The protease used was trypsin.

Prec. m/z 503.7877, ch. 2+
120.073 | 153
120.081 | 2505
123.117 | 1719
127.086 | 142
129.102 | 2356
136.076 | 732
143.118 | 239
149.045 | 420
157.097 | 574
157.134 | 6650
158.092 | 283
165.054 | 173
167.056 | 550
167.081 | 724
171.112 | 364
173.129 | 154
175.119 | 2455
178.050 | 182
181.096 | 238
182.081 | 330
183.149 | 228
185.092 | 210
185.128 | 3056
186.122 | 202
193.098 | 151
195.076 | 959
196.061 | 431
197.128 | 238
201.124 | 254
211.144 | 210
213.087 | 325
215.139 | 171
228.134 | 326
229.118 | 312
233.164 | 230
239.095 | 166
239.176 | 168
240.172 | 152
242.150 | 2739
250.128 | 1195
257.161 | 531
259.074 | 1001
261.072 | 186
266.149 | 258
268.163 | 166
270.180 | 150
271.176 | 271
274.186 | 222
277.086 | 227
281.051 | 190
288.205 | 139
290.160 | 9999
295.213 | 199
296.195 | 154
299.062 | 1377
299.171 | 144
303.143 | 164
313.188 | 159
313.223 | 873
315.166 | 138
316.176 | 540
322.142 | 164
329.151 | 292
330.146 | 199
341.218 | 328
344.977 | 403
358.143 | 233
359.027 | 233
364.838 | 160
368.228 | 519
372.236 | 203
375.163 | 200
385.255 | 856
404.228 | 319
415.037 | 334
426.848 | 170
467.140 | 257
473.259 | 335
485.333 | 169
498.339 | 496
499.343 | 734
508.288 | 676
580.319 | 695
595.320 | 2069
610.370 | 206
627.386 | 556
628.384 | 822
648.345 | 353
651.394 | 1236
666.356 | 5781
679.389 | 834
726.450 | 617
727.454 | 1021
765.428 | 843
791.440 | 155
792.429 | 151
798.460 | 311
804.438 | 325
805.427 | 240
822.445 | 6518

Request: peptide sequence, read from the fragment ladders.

Taking the precursor at m/z 503.7877 with its charge of 2+, we get a neutral mass of 1005.561 Da.

The y series is read from the C-terminus and starts from water plus a proton (19.018):
y1 175.119: +156.101 = R
y2 274.186: +99.067 = V
y4 508.288: +234.102 = tentatively A + Y, or F + S, or H + P, order unknown
y5 595.320: +87.032 = S
y6 666.356: +71.036 = A
y7 765.428: +99.072 = V
y8 822.445: +57.017 = G
Step from the last y ion to MH+: 184.12 = tentatively A + L/I, order unknown

b series from the N-terminal end, starting value H+ (1.007):
b2 185.128: +184.121 = tentatively A + L/I, order unknown
b3 242.150: +57.022 = G
b4 341.218: +99.068 = V

That gives <184.121>GVAS<234.102>VR; these steps do not settle the rest.

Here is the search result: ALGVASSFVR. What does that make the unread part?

Gap 184.121 -> AL (184.121)
Gap 234.102 -> SF (234.100)
Peptide mass: 1005.561 Da (calculated).

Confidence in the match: confident
Peak identities:
175.12,y(1)
274.19,y(2)
508.29,y(4)
595.32,y(5)
666.36,y(6)
765.43,y(7)
822.45,y(8)
185.13,b(2)
242.15,b(3)
341.22,b(4)
158.09,y(1)-NH3
257.16,y(2)-NH3
404.23,y(3)-NH3
648.35,y(6)-H2O
804.44,y(8)-H2O
805.43,y(8)-NH3
157.13,a(2)
313.22,a(4)
129.10,internal GV-CO
143.12,internal LG-CO
157.10,internal GV
171.11,internal LG
228.13,internal GVA
270.18,internal LGV
315.17,internal GVAS
322.14,internal SSF
120.08,F immonium